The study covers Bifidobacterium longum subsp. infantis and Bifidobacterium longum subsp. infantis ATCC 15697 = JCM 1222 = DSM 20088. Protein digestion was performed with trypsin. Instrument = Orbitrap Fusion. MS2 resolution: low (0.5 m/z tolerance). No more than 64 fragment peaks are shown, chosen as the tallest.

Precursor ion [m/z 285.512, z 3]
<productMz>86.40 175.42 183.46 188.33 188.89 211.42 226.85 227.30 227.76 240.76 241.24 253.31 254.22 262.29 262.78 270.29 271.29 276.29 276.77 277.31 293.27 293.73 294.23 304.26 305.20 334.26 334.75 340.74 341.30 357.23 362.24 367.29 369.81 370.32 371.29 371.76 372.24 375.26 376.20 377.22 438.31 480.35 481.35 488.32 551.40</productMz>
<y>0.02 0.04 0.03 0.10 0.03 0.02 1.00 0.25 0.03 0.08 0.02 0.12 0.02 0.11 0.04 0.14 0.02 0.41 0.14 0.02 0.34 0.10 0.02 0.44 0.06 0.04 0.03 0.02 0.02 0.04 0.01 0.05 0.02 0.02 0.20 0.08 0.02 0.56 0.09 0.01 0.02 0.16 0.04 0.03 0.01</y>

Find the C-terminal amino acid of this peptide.
R = arginine.

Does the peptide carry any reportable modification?
No modification to report.

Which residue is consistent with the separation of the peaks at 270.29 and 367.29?
A residue mass of 97.05, that of proline (P), matches the observed gap of 97.00.

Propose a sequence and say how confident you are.
LRPLAER
Chance of being right: 0.99
Close rivals: n/a

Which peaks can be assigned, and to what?
188.33: y3^2; 240.76: b4^2; 253.31: b2-NH3; 270.29: b2; 276.29: b5^2; 293.27: y5^2; 304.26: y2; 357.23: y3-H2O; 367.29: b3; 371.29: y6^2; 375.26: y3; 376.20: y3 isotope; 480.35: b4; 481.35: b4 isotope; 488.32: y4; 551.40: b5

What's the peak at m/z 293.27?
The ion at m/z 293.27 is y5^2, corresponding to the last 5 residues (PLAER), charge 2+.

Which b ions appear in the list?
b2, b3, b4 and b5.